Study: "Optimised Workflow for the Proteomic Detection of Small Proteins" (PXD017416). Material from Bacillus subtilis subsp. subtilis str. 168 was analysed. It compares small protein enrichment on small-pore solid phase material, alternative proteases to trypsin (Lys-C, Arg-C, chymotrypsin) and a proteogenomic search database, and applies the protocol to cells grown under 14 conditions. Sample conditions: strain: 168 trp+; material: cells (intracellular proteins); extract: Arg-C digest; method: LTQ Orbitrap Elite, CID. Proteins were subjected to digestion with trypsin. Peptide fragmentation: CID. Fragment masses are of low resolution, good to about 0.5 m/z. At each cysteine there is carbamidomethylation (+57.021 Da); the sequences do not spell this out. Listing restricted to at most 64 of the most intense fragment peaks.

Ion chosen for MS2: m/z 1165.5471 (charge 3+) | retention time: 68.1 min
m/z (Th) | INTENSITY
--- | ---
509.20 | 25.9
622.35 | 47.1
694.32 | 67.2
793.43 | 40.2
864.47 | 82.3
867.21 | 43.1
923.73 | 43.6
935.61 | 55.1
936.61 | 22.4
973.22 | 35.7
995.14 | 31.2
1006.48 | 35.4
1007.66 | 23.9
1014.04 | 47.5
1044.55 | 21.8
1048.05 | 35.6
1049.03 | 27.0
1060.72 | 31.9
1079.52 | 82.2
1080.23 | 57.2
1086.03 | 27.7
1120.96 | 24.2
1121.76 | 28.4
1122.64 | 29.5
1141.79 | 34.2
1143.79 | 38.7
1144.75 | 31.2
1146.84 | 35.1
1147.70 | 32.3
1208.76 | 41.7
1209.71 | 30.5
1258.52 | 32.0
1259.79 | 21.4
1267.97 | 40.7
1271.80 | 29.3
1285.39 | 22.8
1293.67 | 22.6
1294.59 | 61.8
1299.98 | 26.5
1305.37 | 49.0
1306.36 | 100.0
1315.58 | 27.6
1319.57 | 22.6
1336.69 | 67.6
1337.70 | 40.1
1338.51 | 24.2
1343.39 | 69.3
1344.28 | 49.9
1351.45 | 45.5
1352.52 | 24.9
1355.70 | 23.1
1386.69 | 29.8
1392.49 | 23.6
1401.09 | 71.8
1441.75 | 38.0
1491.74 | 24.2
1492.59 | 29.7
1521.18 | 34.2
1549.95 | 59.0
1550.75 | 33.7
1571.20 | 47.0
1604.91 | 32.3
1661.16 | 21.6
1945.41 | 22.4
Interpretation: LAYEINDFRDGFYQIVNVQSDAAAVQEFDR with an M+1 precursor
Conf.: toss-up, 55%
Lower-ranked matches: LAYEINDFRDGFYQIVNVQ[+0.9840]SDAAAVQEFDR [long shot, 15%]; LAYEINDFRDGFYQ[+0.9840]IVNVQSDAAAVQEFDR [long shot, 10%]; LAYEINDFRDGFYQIVN[+0.9840]VQSDAAAVQEFDR [long shot, 5%]
Organism: Bacillus subtilis
Matched peaks (best match): 694.32 -> y5; 793.43 -> y6; 864.47 -> y7; 867.21 -> b14^2; 923.73 -> b15^2; 935.61 -> y8; 936.61 -> y8 iso1; 973.22 -> b16^2; 1006.48 -> y9; 1007.66 -> y9 iso1; 1079.52 -> b18^2; 1121.76 -> y10; 1122.64 -> b9; 1143.79 -> b19^2; 1208.76 -> y11; 1209.71 -> y11 iso1; 1294.59 -> b11; 1315.58 -> b23^2; 1319.57 -> y12-NH3; 1336.69 -> y12; 1337.70 -> y12 iso1; 1351.45 -> b24^2; 1386.69 -> y24-H2O^2; 1401.09 -> b25^2; 1441.75 -> b12; 1549.95 -> y14; 1550.75 -> y14 iso1; 1604.91 -> b13